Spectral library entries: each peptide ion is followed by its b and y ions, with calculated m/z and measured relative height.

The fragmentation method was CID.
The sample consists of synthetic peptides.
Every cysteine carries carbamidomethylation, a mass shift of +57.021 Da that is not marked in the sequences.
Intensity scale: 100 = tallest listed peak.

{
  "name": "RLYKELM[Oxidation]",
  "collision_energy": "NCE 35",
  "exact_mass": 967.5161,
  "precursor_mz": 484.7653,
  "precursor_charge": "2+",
  "mz": [166.053,270.192,279.137,281.179,345.700,402.242,406.715,408.180,433.256,536.275,561.351,690.393,699.338,803.477,812.422],
  "h": [48,7,33,1,10,71,2,10,24,7,57,61,6,100,7],
  "label": ["y1","b2","y2","b4^2","b5^2","b6^2","y6^2","y3","b3","y4","b4","b5","y5","b6","y6"]
}

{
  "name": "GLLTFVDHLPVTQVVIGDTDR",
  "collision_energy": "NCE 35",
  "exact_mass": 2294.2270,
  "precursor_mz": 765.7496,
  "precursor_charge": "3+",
  "mz": [388.201,391.194,501.764,506.221,532.313,547.306,552.288,563.242,596.840,631.381,647.364,650.349,676.326,706.891,711.393,746.408,775.394,810.461,832.934,867.003,874.463,882.468,883.467,895.514,953.028,956.002,996.551,1002.521,1003.552,1006.526,1061.065,1192.672,1293.720,1421.779],
  "h": [1,4,2,19,1,1,5,90,5,2,5,5,49,2,30,2,48,81,2,100,12,6,3,33,4,1,5,3,8,2,3,7,2,1],
  "label": ["y7^2","y3","y9^2","y4","b5","b10^2","y10^2","y5","b11^2","b6","b12^2","y12^2","y6","y13^2","b13^2","b7","y7","b15^2","y15^2","b16^2","y8","y16^2","b8","b17^2","b18^2","y17^2","b9","y9","b19^2","y18^2","b20^2","b11","b12","b13"]
}

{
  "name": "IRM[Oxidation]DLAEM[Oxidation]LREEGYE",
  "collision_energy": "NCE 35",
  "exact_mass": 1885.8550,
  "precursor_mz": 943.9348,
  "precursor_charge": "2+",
  "mz": [270.192,311.124,368.145,417.228,448.211,497.188,532.255,553.273,586.250,626.230,631.323,645.339,695.844,716.376,735.824,760.366,782.332,788.877,809.342,845.419,870.408,887.393,895.416,992.454,1042.451,1105.538,1171.494,1242.531,1355.615,1470.642,1617.677],
  "h": [2,2,2,2,1,3,58,1,2,5,18,14,19,11,3,84,18,11,2,39,36,5,26,4,28,6,6,13,100,6,5],
  "label": ["b2","y2","y3","b3","y7^2","y4","b4","b9^2","y9^2","y5","b10^2","b5","b11^2","b6","y12^2","b12^2","y6","b13^2","y13^2","b7","b14^2","y14^2","y7","b8","y8","b9","y9","y10","y11","y12","y13"]
}

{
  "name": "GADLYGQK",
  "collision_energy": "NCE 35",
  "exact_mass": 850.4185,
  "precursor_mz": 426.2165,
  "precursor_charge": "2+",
  "mz": [129.066,147.113,244.093,275.171,332.193,357.177,362.187,397.706,495.256,520.240,577.262,608.340,705.320,723.367],
  "h": [14,4,24,4,61,49,21,6,100,51,6,27,12,59],
  "label": ["b2","y1","b3","y2","y3","b4","y6^2","y7^2","y4","b5","b6","y5","b7","y6"]
}